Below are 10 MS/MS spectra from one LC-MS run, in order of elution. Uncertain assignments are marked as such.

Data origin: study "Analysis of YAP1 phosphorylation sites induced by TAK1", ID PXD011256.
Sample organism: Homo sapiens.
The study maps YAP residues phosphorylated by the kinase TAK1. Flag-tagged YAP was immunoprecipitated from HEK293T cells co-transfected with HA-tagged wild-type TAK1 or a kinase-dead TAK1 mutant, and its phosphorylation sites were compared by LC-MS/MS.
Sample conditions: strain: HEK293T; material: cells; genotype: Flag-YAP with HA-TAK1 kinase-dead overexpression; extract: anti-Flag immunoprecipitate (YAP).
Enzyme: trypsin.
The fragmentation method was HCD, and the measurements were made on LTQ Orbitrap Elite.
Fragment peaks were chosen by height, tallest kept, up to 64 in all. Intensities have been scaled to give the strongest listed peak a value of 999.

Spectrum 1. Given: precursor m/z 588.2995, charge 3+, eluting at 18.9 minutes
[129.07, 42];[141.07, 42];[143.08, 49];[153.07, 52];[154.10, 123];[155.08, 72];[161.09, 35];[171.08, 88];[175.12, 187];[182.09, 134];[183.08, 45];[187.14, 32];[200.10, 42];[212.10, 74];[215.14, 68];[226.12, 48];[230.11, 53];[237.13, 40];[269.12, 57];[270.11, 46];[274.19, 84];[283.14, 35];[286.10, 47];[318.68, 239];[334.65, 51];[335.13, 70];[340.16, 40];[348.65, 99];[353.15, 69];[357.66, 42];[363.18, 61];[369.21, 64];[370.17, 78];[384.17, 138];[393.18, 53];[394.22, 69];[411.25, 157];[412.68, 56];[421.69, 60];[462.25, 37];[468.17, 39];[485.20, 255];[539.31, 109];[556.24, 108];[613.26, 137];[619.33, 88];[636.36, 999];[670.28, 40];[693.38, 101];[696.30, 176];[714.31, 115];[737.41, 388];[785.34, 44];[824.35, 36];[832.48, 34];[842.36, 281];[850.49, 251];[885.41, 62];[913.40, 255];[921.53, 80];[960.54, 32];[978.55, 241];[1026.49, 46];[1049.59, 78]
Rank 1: QAST[-18.0106]DAGTAGALTPQHVR - uncertain, 60%; alternatively QASTD[-18.0106]AGTAGALTPQHVR - outside chance, 15%; alternatively QASTDAGT[-18.0106]AGALTPQHVR - outside chance, 5%; alternatively QAS[-18.0106]TDAGTAGALTPQHVR - outside chance, 5%
The peaks do not settle the modification site.
Assigned peaks for the leading candidate: [(636.36, "y5"), (737.41, "y6"), (842.36, "b10"), (485.20, "b5"), (913.40, "b11"), (850.49, "y7"), (978.55, "y9"), (318.68, "y5(2+)"), (175.12, "y1"), (696.30, "b8-18"), (411.25, "y3"), (613.26, "b7"), (182.09, "b2-18"), (714.31, "b8"), (539.31, "y4"), (556.24, "b6"), (171.08, "ST[-18.0106] internal"), (619.33, "y5-17"), (274.19, "y2"), (921.53, "y8"), (370.17, "b4"), (1049.59, "y10"), (212.10, "AGT-18 internal"), (353.15, "b4-17"), (394.22, "y3-17"), (215.14, "LT internal"), (369.21, "y6(2+)"), (885.41, "a11"), (363.18, "PQH internal"), (269.12, "b3-18"), (230.11, "AGT internal"), (153.07, "ST[-18.0106]-18 internal"), (143.08, "ST[-18.0106]-28 internal"), (226.12, "PQ internal"), (286.10, "ST[-18.0106]D internal"), (270.11, "b3-17"), (1026.49, "b12"), (183.08, "b2-17"), (785.34, "b9"), (129.07, "AG internal"), (200.10, "b2"), (237.13, "HV internal"), (468.17, "b5-17"), (462.25, "PQHV internal"), (824.35, "b10-18"), (832.48, "y7-18"), (960.54, "y9-18"), (187.14, "LT-28 internal")]

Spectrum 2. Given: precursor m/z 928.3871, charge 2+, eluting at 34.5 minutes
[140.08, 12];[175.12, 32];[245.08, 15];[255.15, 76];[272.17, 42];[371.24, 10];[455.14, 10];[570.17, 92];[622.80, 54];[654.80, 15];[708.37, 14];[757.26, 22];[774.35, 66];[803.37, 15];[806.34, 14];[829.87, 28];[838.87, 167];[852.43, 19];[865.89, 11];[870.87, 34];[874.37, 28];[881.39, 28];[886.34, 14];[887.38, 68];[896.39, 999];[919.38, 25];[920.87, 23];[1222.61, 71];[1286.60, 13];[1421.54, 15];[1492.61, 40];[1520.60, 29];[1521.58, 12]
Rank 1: DESTDSGLSM[+15.9949]SSYSVPR + a sodium ion in place of a proton (+21.982 Da) (site open) - uncertain, 40%
Assigned peaks: [(896.39, "p-64(2+)"), (838.87, "y16-64(2+)"), (570.17, "b5"), (255.15, "y2-17"), (1222.61, "y12-64"), (774.35, "y15-64(2+)"), (272.17, "y2"), (870.87, "y16(2+)"), (175.12, "y1"), (1520.60, "b15-64"), (919.38, "p-18(2+)"), (1421.54, "b14-64"), (245.08, "b2"), (806.34, "y15(2+)"), (708.37, "y6"), (1286.60, "y12"), (371.24, "y3")]

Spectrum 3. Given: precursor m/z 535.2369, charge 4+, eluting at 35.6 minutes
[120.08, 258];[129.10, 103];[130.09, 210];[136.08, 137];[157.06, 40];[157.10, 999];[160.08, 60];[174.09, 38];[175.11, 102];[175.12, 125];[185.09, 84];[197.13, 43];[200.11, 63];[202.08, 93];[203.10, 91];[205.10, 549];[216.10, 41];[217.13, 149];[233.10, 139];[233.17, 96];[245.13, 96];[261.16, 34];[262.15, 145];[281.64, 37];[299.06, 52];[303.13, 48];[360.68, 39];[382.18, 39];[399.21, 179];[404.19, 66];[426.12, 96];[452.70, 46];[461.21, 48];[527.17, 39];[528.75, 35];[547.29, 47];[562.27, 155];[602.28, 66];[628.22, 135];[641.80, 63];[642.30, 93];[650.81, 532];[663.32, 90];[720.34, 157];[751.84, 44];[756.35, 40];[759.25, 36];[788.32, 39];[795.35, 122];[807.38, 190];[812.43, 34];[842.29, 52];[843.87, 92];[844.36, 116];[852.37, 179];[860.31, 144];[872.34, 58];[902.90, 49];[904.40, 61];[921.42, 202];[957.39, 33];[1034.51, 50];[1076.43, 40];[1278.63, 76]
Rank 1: TMTTNSSDPFLNSGTYHSR with a sodium ion in place of a proton (+21.982 Da); the site is not settled - probable, 90%
Assigned peaks: [(205.10, "a2"), (120.08, "imm. F"), (921.42, "y8"), (807.38, "y7"), (399.21, "y3"), (852.37, "y15(2+)"), (720.34, "y6"), (562.27, "y4"), (217.13, "PF-28 internal"), (262.15, "y2"), (860.31, "b8"), (233.10, "b2"), (136.08, "imm. Y"), (175.12, "y1"), (795.35, "y14(2+)"), (175.11, "TT-28 internal"), (245.13, "PF internal"), (233.17, "FL-28 internal"), (426.12, "NSSD[+21.9819] internal"), (202.08, "NS internal"), (843.87, "y15-17(2+)"), (203.10, "TT internal"), (663.32, "y5"), (185.09, "TT-18 internal"), (1278.63, "y11"), (404.19, "y7(2+)"), (200.11, "y3(2+)"), (904.40, "y8-17"), (842.29, "b8-18"), (1034.51, "y9"), (902.90, "y16(2+)"), (303.13, "TNS internal"), (461.21, "y8(2+)"), (452.70, "y8-17(2+)"), (751.84, "y13(2+)"), (216.10, "TN internal"), (360.68, "y6(2+)"), (382.18, "y3-17"), (174.09, "NS-28 internal"), (281.64, "y4(2+)"), (261.16, "FL internal")]

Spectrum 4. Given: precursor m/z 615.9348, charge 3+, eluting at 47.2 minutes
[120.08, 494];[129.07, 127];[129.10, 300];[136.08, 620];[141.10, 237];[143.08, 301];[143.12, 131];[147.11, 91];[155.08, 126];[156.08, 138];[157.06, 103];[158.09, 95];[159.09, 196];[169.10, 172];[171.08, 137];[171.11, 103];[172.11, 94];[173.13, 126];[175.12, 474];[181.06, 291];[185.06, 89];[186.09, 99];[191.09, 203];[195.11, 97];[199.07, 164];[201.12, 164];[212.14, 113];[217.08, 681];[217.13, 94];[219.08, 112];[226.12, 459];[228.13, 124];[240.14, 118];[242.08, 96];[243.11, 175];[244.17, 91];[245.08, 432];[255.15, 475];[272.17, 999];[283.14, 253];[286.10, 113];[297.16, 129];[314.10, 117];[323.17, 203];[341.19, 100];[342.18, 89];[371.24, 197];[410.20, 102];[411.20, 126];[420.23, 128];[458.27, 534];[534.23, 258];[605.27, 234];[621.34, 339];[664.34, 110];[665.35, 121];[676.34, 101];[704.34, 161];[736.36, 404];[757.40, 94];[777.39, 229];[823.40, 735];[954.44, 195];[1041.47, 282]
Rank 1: DESTDSGLSMSS[+27.9949]YSVPR - probable, 90%
Cleavages seen: 10 of 16; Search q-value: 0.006; Stretches of unproven order: D1-E2, S3-L8
Assigned peaks: [(272.17, "y2"), (823.40, "y7"), (217.08, "a2"), (136.08, "imm. Y"), (458.27, "y4"), (255.15, "y2-17"), (175.12, "y1"), (245.08, "b2"), (736.36, "y6"), (621.34, "y5"), (1041.47, "y9"), (191.09, "SM-28 internal"), (371.24, "y3"), (954.44, "y8"), (201.12, "LS internal"), (143.12, "GL-28 internal"), (173.13, "LS-28 internal"), (314.10, "b3-18"), (219.08, "SM internal"), (171.11, "GL internal"), (158.09, "y1-17")]

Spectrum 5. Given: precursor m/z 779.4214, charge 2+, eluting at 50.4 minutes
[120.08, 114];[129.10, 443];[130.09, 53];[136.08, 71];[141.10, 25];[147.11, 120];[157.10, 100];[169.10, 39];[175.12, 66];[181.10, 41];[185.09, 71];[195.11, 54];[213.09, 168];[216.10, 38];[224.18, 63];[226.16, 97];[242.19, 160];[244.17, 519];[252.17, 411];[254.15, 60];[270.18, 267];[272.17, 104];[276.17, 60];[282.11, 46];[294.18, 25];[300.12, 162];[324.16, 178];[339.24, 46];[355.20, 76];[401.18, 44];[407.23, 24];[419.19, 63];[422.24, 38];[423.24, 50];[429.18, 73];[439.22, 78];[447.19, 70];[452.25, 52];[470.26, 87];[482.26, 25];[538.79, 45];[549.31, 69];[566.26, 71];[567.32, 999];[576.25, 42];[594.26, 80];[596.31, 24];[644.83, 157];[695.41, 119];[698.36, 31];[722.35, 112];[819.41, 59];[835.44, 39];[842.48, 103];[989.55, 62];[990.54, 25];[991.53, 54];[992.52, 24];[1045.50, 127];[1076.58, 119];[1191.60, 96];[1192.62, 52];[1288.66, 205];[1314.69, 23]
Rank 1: K[+27.9949]LPDSFFKPPEPK - favoured, 80%; alternatively [+27.9949]-KLPDSFFKPPEPK - outside chance, 5%
The peaks do not settle the modification site.
Assigned peaks for the leading candidate: [(567.32, "y5"), (244.17, "y2"), (129.10, "a1"), (252.17, "b2-18"), (270.18, "b2"), (1288.66, "y11"), (324.16, "PPE internal"), (213.09, "PD internal"), (300.12, "PDS internal"), (242.19, "a2"), (644.83, "y11(2+)"), (147.11, "y1"), (695.41, "y6"), (1076.58, "y9"), (120.08, "imm. F"), (722.35, "PDSFFK internal"), (842.48, "y7"), (226.16, "y2-18"), (1191.60, "y10"), (470.26, "y4"), (594.26, "PDSFF internal"), (355.20, "y3-18"), (185.09, "PD-28 internal"), (447.19, "PDSF internal"), (549.31, "y5-18"), (989.55, "y8"), (276.17, "FK internal"), (195.11, "PP internal"), (991.53, "b8"), (130.09, "y1-17"), (452.25, "y4-18"), (423.24, "FFK internal"), (282.11, "PDS-18 internal"), (339.24, "a3"), (538.79, "y9(2+)"), (698.36, "b6-18"), (482.26, "b4"), (596.31, "y10(2+)"), (1314.69, "b11")]

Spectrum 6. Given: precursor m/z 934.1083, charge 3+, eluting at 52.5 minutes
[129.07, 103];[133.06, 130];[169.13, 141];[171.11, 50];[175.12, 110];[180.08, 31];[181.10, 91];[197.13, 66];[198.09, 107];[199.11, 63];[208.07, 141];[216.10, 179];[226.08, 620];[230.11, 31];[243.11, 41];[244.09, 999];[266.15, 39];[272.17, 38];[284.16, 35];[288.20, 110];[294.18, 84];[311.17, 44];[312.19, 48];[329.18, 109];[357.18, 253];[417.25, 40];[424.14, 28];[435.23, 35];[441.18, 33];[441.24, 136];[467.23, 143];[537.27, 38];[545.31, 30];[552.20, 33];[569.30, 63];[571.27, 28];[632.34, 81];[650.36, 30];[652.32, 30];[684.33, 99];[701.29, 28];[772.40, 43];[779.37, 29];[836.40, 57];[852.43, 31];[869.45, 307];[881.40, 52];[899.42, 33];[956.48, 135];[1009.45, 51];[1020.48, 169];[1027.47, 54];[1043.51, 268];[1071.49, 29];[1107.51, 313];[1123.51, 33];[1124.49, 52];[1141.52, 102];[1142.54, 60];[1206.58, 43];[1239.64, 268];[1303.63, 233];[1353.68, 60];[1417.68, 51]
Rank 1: [+27.9949]-SQLPTLEQDGGTQNPVSSPGM[+15.9949]SQELR - favoured, 75%; alternatively SQLPT[+27.9949]LEQDGGTQNPVSSPGM[+15.9949]SQELR - outside chance, 10%
The peaks do not settle the modification site.
Assigned peaks for the leading candidate: [(244.09, "b2"), (226.08, "b2-18"), (1107.51, "y10"), (869.45, "y8-64"), (1043.51, "y10-64"), (1239.64, "y12-64"), (357.18, "b3"), (1303.63, "y12"), (216.10, "a2"), (1020.48, "y9"), (467.23, "y8(2+)"), (169.13, "PV-28 internal"), (441.24, "PTLE internal"), (956.48, "y9-64"), (288.20, "y2"), (175.12, "y1"), (329.18, "a3"), (181.10, "PT-18 internal"), (294.18, "LPT-18 internal"), (632.34, "y5"), (197.13, "PV internal"), (199.11, "PT internal"), (1353.68, "y13-64"), (836.40, "y7"), (1417.68, "y13"), (171.11, "PT-28 internal"), (312.19, "LPT internal"), (311.17, "NPV internal"), (1206.58, "y11"), (772.40, "y7-64"), (243.11, "QN internal"), (417.25, "y3"), (266.15, "PVS-18 internal"), (537.27, "b5-18"), (435.23, "y8-64(2+)"), (284.16, "PVS internal"), (230.11, "TQ internal"), (545.31, "y4"), (652.32, "y12(2+)"), (650.36, "b6-18"), (779.37, "y6")]

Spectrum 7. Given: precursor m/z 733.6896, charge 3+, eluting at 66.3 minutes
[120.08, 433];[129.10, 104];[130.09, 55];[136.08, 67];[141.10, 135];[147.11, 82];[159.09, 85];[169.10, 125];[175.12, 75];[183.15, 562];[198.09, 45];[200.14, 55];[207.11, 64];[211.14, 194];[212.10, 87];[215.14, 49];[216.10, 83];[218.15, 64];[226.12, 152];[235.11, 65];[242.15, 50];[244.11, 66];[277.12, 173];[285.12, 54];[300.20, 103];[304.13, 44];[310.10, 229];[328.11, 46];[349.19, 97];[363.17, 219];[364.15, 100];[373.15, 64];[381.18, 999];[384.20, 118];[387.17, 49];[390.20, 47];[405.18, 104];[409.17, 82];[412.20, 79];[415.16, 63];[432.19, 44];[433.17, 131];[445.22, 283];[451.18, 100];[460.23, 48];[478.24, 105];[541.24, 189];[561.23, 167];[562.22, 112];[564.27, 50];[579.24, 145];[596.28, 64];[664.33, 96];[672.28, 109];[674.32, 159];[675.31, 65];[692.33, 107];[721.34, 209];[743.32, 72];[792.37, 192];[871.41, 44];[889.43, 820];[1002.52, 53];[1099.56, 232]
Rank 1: unidentified

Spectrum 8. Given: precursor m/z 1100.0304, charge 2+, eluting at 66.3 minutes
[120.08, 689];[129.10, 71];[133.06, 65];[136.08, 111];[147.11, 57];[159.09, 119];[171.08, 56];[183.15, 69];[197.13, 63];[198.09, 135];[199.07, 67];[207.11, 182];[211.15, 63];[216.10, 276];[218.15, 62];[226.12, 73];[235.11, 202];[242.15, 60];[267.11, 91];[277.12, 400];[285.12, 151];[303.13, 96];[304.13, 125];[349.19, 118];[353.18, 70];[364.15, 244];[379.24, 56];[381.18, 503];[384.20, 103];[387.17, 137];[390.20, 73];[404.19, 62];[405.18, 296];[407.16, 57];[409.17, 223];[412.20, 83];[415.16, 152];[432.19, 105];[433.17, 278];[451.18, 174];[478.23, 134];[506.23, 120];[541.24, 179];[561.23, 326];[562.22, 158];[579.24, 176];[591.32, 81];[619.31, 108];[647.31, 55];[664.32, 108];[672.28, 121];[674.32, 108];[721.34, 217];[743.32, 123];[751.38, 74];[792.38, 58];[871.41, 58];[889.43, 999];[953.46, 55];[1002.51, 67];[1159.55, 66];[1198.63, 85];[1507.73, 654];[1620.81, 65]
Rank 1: QSSFEIPD[-18.0106]DVPLPAGWEMAK - uncertain, 45%; alternatively QSSFEIPDD[-18.0106]VPLPAGWEMAK - uncertain, 45%
The peaks do not settle the modification site.
Assigned peaks for the leading candidate: [(889.43, "y8"), (120.08, "imm. F"), (1507.73, "y14"), (277.12, "FE internal"), (561.23, "b5-18"), (433.17, "b4-17"), (216.10, "b2"), (364.15, "SFE internal"), (409.17, "PD[-18.0106]DV internal"), (721.34, "y6"), (235.11, "SF internal"), (207.11, "SF-28 internal"), (541.24, "PAGWE internal"), (579.24, "b5"), (451.18, "SSFE internal"), (285.12, "b3-18"), (198.09, "b2-18"), (478.23, "y4"), (672.28, "PAGWEM internal"), (506.23, "PD[-18.0106]DVP internal"), (159.09, "imm. W"), (349.19, "y3"), (664.32, "y5"), (619.31, "PD[-18.0106]DVPL internal"), (674.32, "b6-18"), (432.19, "b4-18"), (303.13, "b3"), (1198.63, "y11"), (412.20, "PAGW internal"), (226.12, "PAG internal"), (390.20, "FEI internal"), (129.10, "y1-18"), (183.15, "IP-28 internal"), (199.07, "b2-17"), (1002.51, "y9"), (1620.81, "y15"), (211.15, "IP internal"), (197.13, "VP internal"), (218.15, "y2"), (871.41, "y8-18"), (792.38, "y7"), (147.11, "y1"), (379.24, "PLPA internal")]

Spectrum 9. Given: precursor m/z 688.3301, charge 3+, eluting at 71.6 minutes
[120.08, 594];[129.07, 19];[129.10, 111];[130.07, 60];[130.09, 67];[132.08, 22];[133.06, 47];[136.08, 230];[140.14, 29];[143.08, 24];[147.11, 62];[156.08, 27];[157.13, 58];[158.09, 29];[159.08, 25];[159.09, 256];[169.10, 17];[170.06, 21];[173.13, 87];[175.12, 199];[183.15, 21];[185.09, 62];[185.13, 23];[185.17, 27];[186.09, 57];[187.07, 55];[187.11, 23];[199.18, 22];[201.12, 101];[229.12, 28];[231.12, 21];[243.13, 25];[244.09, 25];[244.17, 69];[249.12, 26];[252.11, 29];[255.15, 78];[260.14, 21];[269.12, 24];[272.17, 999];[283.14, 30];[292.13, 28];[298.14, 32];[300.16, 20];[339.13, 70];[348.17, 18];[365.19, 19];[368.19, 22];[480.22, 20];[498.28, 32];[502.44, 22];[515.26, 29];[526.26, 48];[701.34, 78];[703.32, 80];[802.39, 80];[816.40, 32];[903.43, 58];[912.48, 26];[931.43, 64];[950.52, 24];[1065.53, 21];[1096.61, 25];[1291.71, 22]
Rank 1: [+27.9949]-YFLNHIDQTTTWQDPR - probable, 90%
Cleavages seen: 10 of 15; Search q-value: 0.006; Stretches of unproven order: Y1-F2, L3-H5, Q8-T9, Q13-D14
Assigned peaks: [(272.17, "y2"), (120.08, "imm. F"), (159.09, "imm. W"), (136.08, "imm. Y"), (175.12, "y1"), (201.12, "ID-28 internal"), (802.39, "y6"), (703.32, "b5"), (701.34, "y5"), (255.15, "y2-17"), (339.13, "b2"), (931.43, "b7"), (903.43, "y7"), (816.40, "b6"), (515.26, "y4"), (158.09, "y1-17"), (252.11, "NH internal"), (229.12, "ID internal"), (249.12, "y4-18(2+)"), (244.09, "DQ internal"), (480.22, "NHID internal"), (365.19, "LNH internal")]

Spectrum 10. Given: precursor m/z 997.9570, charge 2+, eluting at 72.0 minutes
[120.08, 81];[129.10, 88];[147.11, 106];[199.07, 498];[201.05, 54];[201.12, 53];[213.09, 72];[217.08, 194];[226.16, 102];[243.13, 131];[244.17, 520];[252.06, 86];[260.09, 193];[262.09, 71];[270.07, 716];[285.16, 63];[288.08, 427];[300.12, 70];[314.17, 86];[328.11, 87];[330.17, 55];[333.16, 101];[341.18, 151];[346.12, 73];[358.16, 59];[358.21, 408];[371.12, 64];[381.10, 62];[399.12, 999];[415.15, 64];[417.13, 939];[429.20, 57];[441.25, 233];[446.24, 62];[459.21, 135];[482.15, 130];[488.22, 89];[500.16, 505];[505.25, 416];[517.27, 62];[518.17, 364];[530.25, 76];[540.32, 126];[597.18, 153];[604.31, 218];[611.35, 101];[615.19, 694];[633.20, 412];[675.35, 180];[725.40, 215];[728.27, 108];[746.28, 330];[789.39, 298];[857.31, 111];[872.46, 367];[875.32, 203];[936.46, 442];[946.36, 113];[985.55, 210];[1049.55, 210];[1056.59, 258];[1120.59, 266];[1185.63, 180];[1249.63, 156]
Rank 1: [+27.9949]-GDSETDLEALFNAVM[+15.9949]NPK - probable, 90%
Cleavages seen: 16 of 17; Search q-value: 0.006; Stretches of unproven order: G1-D2
Assigned peaks: [(399.12, "b4-18"), (417.13, "b4"), (270.07, "b3-18"), (615.19, "b6-18"), (244.17, "y2"), (500.16, "b5-18"), (199.07, "SE-18 internal"), (936.46, "y8"), (288.08, "b3"), (505.25, "y4"), (633.20, "b6"), (358.21, "y3"), (872.46, "y8-64"), (518.17, "b5"), (746.28, "b7"), (789.39, "y7"), (1120.59, "y10"), (1056.59, "y10-64"), (441.25, "y4-64"), (604.31, "y5"), (725.40, "y7-64"), (1049.55, "y9"), (985.55, "y9-64"), (875.32, "b8"), (217.08, "SE internal"), (260.09, "a3"), (1185.63, "y11-64"), (675.35, "y6"), (1249.63, "y11"), (341.18, "y3-17"), (459.21, "ETDL internal"), (243.13, "LE internal"), (540.32, "y5-64"), (946.36, "b9"), (857.31, "b8-18"), (728.27, "b7-18"), (147.11, "y1"), (226.16, "y2-18"), (333.16, "FNA internal"), (611.35, "y6-64"), (488.22, "y4-17"), (129.10, "y1-18"), (328.11, "ETD-18 internal"), (314.17, "LEA internal"), (120.08, "imm. F"), (346.12, "ETD internal"), (262.09, "M[+15.9949]N internal"), (285.16, "NAV internal"), (446.24, "ALFN internal"), (358.16, "DLE internal"), (429.20, "DLEA internal"), (330.17, "TDL internal"), (201.05, "b2")]